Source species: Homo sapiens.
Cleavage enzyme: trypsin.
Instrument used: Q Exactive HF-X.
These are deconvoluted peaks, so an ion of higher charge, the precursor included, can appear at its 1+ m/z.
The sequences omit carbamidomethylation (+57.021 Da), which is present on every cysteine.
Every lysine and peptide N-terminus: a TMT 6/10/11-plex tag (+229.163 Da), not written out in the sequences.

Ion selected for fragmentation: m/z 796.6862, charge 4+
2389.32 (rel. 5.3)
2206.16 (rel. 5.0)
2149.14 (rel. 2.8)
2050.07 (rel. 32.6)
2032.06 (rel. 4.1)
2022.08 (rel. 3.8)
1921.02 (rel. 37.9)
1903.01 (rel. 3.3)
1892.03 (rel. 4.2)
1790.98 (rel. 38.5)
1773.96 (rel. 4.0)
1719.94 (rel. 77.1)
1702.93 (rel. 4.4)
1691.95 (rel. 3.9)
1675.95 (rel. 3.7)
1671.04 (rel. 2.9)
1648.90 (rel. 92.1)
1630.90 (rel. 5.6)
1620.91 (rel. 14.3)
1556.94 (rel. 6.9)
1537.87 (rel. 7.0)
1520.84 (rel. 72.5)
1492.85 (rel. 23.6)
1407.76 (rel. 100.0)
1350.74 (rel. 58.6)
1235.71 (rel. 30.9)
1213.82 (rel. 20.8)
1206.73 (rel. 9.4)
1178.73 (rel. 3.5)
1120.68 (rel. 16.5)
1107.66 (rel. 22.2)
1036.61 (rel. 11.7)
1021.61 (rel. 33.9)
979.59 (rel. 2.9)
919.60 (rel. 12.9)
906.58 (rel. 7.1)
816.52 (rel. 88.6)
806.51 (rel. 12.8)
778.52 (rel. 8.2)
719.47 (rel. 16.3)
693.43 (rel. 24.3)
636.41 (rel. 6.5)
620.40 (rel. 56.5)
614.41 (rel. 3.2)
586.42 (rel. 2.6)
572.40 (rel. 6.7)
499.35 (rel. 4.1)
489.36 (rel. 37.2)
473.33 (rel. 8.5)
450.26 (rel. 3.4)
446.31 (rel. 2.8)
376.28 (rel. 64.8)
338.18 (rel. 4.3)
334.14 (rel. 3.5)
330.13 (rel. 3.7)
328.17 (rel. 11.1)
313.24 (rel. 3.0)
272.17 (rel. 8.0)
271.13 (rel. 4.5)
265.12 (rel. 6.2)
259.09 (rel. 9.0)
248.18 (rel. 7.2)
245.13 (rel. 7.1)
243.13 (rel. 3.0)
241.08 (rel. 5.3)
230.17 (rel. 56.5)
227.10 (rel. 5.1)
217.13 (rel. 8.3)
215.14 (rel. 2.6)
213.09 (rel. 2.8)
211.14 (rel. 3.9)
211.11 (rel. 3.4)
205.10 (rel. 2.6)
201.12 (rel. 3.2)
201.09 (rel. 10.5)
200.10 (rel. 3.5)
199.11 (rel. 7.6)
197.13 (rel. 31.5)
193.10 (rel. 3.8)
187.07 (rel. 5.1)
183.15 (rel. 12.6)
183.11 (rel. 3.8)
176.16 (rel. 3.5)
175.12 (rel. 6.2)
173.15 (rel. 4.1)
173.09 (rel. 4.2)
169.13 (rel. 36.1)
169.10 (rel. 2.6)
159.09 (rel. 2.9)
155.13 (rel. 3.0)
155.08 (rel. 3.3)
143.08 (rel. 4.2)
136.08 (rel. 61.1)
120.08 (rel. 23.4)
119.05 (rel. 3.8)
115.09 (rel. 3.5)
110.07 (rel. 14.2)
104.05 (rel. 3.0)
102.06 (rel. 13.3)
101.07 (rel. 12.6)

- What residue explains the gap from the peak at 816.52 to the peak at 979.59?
  They sit 163.07 apart, and that matches tyrosine (Y) (residue mass 163.06).

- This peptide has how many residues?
  It has 23 residues.

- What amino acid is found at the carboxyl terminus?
  Lysine [K].

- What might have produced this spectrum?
  GYVKDVDDGLQAAEEVGYPVMIK, very strong, 99%

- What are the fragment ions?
  101.07: imm Q, 102.06: imm E, 104.05: imm M, 115.09: AA-CO internal, 136.08: imm Y, 143.08: AA internal, 169.13: PV-CO internal, 173.09: AE-CO internal, 197.13: PV internal, 200.10: QA internal, 201.09: AE internal, 230.17: tag ion, 241.08: EE-H2O internal, 259.09: EE internal, 328.17: PVM internal, 330.13: DVD internal, 376.28: y_1, 450.26: b_2, 489.36: y_2, 620.40: y_3, 719.47: y_4, 816.52: y_5, 906.58: b_4, 979.59: y_6, 1021.61: b_5, 1036.61: y_7, 1120.68: b_6, 1235.71: b_7, 1350.74: b_8, 1407.76: b_9, 1492.85: a_10, 1520.84: b_10, 1620.91: a_11, 1630.90: b_11-H2O, 1648.90: b_11, 1691.95: a_12, 1719.94: b_12, 1773.96: b_13-NH3, 1790.98: b_13

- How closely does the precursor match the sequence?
  The theoretical m/z is 796.6858, which gives an error of +0.5 ppm.

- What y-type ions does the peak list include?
  y1, y2, y3, y4, y5, y6 and y7.

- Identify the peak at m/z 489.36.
  m/z 489.36 is identified as y_2, representing the last 2 residues (IK), charge 1+.

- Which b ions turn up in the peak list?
  b2, b4, b5, b6, b7, b8, b9, b10, b11, b12 and b13.